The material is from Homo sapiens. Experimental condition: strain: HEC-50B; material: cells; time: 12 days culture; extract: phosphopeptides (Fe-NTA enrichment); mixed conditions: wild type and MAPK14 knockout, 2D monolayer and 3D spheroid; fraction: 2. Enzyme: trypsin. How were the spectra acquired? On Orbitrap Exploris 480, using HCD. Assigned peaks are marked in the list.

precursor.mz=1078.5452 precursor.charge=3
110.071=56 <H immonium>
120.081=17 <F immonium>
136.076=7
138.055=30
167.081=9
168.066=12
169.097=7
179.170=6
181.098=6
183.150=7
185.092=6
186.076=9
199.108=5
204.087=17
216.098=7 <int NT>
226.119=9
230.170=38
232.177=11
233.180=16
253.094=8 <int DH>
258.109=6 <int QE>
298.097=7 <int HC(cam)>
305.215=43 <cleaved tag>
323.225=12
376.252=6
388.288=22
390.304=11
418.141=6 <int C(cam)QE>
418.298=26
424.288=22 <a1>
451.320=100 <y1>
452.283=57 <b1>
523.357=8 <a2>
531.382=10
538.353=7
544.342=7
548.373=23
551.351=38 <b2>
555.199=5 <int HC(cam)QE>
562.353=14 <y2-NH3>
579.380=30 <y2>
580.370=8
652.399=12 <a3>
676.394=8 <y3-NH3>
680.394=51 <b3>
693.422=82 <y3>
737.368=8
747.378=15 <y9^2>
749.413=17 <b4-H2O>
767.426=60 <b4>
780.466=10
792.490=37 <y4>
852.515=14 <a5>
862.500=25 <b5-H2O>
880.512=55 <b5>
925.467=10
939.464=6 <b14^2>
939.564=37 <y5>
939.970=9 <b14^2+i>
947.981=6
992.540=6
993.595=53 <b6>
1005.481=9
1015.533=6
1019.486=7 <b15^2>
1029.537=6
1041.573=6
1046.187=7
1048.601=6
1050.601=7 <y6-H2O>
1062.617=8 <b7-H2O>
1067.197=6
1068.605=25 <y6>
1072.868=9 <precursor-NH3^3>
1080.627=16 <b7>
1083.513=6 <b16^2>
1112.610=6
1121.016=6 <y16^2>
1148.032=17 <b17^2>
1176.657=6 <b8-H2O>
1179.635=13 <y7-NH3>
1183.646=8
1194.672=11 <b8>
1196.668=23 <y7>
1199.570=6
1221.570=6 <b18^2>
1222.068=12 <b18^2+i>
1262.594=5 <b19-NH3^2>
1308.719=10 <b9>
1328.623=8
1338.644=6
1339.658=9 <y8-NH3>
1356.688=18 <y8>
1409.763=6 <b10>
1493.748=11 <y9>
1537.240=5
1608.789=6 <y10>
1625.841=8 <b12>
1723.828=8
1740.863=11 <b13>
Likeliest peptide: (tmtpro)-FVESILSNNTTDDHC(cam)QEFVNQK(tmtpro)
Reliability: 90%
Other contenders: none
Precursor error: +5.6 ppm; Explained intensity: 72%; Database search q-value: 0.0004; Protein: E3 ubiquitin-protein ligase HUWE1 (HUWE1, Q7Z6Z7); Position in protein: 776-797; Measured neutral mass: 3232.614 Da; Residues the ladder does not order: T11-D12